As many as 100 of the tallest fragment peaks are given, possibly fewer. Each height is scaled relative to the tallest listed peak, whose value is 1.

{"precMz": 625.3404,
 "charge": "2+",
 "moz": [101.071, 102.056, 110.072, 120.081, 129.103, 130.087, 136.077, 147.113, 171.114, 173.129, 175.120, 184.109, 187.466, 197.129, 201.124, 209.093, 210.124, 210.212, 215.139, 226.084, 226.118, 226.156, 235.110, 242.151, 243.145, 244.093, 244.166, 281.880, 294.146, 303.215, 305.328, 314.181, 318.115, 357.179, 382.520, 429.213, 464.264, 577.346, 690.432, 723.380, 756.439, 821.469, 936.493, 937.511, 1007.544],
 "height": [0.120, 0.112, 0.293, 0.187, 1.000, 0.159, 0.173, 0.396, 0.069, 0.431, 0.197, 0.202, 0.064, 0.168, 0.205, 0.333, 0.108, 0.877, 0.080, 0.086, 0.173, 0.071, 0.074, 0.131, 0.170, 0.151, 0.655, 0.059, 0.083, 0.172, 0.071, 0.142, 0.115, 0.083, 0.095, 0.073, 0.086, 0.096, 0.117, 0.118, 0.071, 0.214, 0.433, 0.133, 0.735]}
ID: NKADMLLAFAR, 99%
Chemical formula: C55H92N16O15S | Calculated monoisotopic mass: 1248.6649 Da | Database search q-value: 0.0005 | Species: Bacillus subtilis | Precursor neutral mass: 1248.666 Da | Order not shown by the fragments: N1-K2, A8-A10
Explained peaks: immonium F = 120.081, y1 = 175.120, b2-NH3 = 226.118, b2 = 243.145, b3 = 314.181, int ADM = 318.115, b4 = 429.213, y4 = 464.264, y5 = 577.346, y6 = 690.432, y7 = 821.469, y8 = 936.493, y9 = 1007.544

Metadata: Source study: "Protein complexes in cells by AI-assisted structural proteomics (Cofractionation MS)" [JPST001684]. The sample was obtained from Bacillus subtilis subsp. subtilis str. 168. Experimental condition: strain: 168. Proteins were subjected to digestion with trypsin. These spectra were measured on Q Exactive.